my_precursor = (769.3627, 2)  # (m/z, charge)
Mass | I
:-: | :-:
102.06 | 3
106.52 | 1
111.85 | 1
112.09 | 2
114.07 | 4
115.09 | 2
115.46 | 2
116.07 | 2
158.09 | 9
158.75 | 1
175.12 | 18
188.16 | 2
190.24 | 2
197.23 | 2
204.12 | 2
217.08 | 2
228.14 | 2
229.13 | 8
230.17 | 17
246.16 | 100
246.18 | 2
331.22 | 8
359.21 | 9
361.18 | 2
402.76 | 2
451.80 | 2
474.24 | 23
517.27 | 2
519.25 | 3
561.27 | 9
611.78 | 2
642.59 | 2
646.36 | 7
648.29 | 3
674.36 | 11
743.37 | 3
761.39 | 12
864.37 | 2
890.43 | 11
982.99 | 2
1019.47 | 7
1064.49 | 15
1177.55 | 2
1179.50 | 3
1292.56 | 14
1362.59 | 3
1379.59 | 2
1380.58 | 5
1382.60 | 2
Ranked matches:
  [+229.1629]-EDSLSEESADAR 99%
Formula: C58[13C]4H101N16[15N]O28 | Error: +0.1 ppm | Share of listed intensity explained: 87% | Bond coverage: 10 of 11 | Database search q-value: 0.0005 | Source protein: Serine/threonine-protein kinase RIO2 (RIOK2, Q9BVS4) | Residues: 378-389
Annotation: 102.06 = E immonium, 112.09 = R-NH3 immonium, 158.09 = y_1-NH3, 175.12 = y_1, 217.08 = internal-SE, 228.14 = y_2-H2O, 229.13 = y_2-NH3, 230.17 = whole tag, 246.16 = y_2, 331.22 = a_1, 359.21 = b_1, 361.18 = y_3, 474.24 = b_2, 519.25 = y_5, 561.27 = b_3, 646.36 = a_4, 648.29 = y_6, 674.36 = b_4, 743.37 = b_5-H2O, 761.39 = b_5, 864.37 = y_8, 890.43 = b_6, 1019.47 = b_7, 1064.49 = y_10, 1177.55 = b_9, 1179.50 = y_11, 1292.56 = b_10

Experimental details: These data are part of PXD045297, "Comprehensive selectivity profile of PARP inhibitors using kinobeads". Sample from Homo sapiens. Lysate mix (HEK293, K-562, placenta, HepG2) incubated with kinobeads and inhibitor dose series (30 uM start, 5-fold dilution); TMT labelled, no offline fractionation, Orbitrap LC-MS/MS. Sample details: material: lysate mix of HEK293, K-562, HepG2 cells and placenta; method: kinobeads pull-down, TMT labelled. Digestion: trypsin.